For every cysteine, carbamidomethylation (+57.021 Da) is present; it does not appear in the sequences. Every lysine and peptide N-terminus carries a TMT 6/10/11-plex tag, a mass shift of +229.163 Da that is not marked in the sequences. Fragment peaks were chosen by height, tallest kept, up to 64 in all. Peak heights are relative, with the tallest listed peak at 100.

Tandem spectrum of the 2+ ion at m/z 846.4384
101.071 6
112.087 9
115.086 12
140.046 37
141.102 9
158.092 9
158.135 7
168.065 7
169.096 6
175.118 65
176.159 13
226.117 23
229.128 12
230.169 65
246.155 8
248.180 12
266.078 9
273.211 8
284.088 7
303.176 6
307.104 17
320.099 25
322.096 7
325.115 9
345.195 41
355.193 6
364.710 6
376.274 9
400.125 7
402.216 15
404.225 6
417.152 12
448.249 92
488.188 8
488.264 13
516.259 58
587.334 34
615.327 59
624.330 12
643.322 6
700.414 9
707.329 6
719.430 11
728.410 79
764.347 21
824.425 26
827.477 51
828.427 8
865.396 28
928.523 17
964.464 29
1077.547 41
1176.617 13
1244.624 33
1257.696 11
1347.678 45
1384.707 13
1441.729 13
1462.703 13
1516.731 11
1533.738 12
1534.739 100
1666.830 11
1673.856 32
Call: DGNVLVTGSGDTTAR, secure
Matched intensity: 61%
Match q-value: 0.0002
Protein match: Angio-associated migratory cell protein (NEMVEDRAFT_v1g223288, A7T789)
Location: 112-126
Species: Nematostella vectensis
Measured neutral mass: 1690.862 Da
Order not shown by the fragments: S9-D11
Labelled peaks: 175.12 [y1] | 246.16 [y2] | 448.25 [y4] | 707.33 [y7] | 764.35 [y8] | 865.40 [y9] | 964.46 [y10] | 1077.55 [y11] | 1176.62 [y12] | 1347.68 [y14] | 345.20 [b1] | 402.22 [b2] | 516.26 [b3] | 615.33 [b4] | 728.41 [b5] | 827.48 [b6] | 928.52 [b7] | 1244.62 [b11] | 158.09 [y1-NH3] | 229.13 [y2-NH3] | 488.26 [a3] | 587.33 [a4] | 700.41 [a5] | 112.09 [R-NH3 immonium] | 230.17 [cleaved tag]

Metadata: This one is from Nematostella vectensis. Conditions of this sample: material: decellularized mesoglea (extracellular matrix). The digestion used trypsin. The experiment used Q Exactive as its mass spectrometer.